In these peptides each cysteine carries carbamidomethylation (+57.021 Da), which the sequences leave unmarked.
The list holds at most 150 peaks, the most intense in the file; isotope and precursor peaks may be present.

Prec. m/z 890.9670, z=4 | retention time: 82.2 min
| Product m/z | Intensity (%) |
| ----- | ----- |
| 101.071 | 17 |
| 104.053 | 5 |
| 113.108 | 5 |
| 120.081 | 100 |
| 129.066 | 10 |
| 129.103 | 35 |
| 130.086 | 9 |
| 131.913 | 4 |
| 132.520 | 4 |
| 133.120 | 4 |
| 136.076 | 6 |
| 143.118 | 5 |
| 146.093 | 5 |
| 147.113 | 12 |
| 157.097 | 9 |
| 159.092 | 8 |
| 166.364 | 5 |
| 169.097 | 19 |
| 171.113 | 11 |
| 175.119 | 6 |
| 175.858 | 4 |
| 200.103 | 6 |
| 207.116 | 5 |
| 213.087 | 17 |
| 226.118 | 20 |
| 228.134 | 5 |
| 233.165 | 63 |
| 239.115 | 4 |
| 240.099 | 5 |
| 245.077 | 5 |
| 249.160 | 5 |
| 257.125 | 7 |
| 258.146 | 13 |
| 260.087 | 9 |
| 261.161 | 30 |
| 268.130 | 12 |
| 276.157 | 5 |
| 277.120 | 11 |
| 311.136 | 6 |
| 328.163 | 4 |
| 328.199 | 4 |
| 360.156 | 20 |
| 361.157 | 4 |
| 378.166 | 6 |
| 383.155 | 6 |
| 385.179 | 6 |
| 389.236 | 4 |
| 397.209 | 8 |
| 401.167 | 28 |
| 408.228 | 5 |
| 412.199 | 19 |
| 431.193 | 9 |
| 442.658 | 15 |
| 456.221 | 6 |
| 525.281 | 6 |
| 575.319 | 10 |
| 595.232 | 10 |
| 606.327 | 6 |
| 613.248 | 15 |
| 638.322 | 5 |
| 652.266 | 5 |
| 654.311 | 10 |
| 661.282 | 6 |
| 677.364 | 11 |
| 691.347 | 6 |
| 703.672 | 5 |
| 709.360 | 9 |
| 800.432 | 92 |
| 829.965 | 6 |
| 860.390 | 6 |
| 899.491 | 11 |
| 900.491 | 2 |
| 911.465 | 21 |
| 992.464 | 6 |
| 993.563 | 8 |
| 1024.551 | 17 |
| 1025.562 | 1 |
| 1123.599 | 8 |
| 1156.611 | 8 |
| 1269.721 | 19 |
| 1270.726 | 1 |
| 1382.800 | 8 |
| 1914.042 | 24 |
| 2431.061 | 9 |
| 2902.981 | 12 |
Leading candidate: FIFETAPDPTSDVGVAGAQQFILEKVPQWIEK, probability 90%
Modifications: none | Elemental formula: C166H250N38O49 | Precursor mass error: +4.2 ppm | Share of listed intensity explained: 70% | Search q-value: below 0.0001 | Neutral mass: 3559.839 Da | Residues whose order the peaks leave open: F1-I2, E4-T5, P7-A16, G17-F21, L23-K25, P27-Q28
Annotated peaks:
mz,ion
101.07,imm Q
120.08,imm F
129.07,internal-AG
129.10,y(1)-H2O
130.09,y(1)-NH3
143.12,internal-VA-CO
147.11,y(1)
157.10,internal-VG
159.09,imm W
169.10,internal-AP
171.11,internal-VA
200.10,internal-AQ
213.09,internal-PD
226.12,internal-PQ
228.13,internal-GVA
233.17,a(2)
257.13,internal-QQ
258.15,y(2)-H2O
261.16,b(2)
276.16,y(2)
277.12,internal-FE
328.16,internal-AQQ
360.16,internal-FET-H2O
361.16,internal-FET-H2O isotope
378.17,internal-FET
389.24,y(3)
401.17,internal-DPTS
408.23,b(3)
412.20,internal-PQW
525.28,internal-PQWI
575.32,y(4)
613.25,internal-PDPTSD
638.32,b(5)
691.35,b(6)-H2O
709.36,b(6)
800.43,y(6)
899.49,y(7)
900.49,y(7) isotope
1269.72,y(10)
1270.73,y(10) isotope
1382.80,y(11)
1914.04,y(16)

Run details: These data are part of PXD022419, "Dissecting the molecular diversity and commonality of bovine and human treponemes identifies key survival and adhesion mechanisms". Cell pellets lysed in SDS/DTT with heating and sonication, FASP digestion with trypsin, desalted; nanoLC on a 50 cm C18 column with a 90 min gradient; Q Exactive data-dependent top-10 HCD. The sample: material: cell pellet. Digestion was done with trypsin. The mass spectrometer used for acquisition was Q Exactive.